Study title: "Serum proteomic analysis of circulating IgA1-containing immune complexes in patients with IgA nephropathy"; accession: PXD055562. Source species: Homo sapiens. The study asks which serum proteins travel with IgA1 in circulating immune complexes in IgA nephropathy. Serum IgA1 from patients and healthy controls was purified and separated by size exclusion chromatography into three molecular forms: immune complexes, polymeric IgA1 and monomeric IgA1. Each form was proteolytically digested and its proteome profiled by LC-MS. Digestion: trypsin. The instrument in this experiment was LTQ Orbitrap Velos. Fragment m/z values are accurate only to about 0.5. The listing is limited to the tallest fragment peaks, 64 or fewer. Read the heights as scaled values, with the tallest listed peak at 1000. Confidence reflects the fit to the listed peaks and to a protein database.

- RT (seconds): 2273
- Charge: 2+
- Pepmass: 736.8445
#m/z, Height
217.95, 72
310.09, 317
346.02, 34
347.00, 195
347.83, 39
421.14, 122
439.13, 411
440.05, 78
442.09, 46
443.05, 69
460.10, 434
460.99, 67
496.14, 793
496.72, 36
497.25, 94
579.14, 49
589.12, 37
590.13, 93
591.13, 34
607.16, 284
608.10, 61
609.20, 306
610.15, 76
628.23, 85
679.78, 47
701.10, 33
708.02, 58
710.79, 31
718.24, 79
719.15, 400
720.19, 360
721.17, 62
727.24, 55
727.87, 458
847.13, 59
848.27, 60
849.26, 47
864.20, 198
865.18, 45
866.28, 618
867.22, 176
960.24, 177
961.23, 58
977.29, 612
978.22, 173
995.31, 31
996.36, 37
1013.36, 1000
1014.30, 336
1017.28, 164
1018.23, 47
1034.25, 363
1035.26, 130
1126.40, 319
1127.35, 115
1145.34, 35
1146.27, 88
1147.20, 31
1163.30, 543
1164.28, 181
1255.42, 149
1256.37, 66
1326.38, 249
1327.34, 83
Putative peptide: NCELFEQLGEYK [0.99]
Calculated monoisotopic mass: 1471.6653 Da; Matched intensity: 92%; Bond coverage: 10 of 11; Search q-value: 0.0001; Protein: Albumin (ALB, P02768); Organism: Homo sapiens; Precursor neutral mass: 1471.674 Da; Stretches of unproven order: E6-Q7
Assignments: 217.95 (b2); 310.09 (y2); 347.00 (b3); 421.14 (y3-H2O); 439.13 (y3); 440.05 (y3 isotope); 442.09 (b4-H2O); 443.05 (b4-NH3); 460.10 (b4); 460.99 (b4 isotope); 496.14 (y4); 579.14 (a5); 589.12 (b5-H2O); 590.13 (b5-NH3); 607.16 (b5); 608.10 (b5 isotope); 609.20 (y5); 610.15 (y5 isotope); 628.23 (y10^2); 679.78 (y11^2); 718.24 (b6-H2O); 719.15 (b6-NH3); 727.87 (prec-H2O^2); 847.13 (b7-NH3); 848.27 (y7-H2O); 864.20 (b7); 865.18 (b7 isotope); 866.28 (y7); 867.22 (y7 isotope); 960.24 (b8-NH3); 961.23 (b8-NH3 isotope); 977.29 (b8); 978.22 (b8 isotope); 995.31 (y8-H2O); 996.36 (y8-NH3); 1013.36 (y8); 1014.30 (y8 isotope); 1017.28 (b9-NH3); 1018.23 (b9-NH3 isotope); 1034.25 (b9); 1035.26 (b9 isotope); 1126.40 (y9); 1127.35 (y9 isotope); 1145.34 (b10-H2O); 1146.27 (b10-NH3); 1147.20 (b10-NH3 isotope); 1163.30 (b10); 1164.28 (b10 isotope); 1255.42 (y10); 1256.37 (y10 isotope); 1326.38 (b11); 1327.34 (b11 isotope)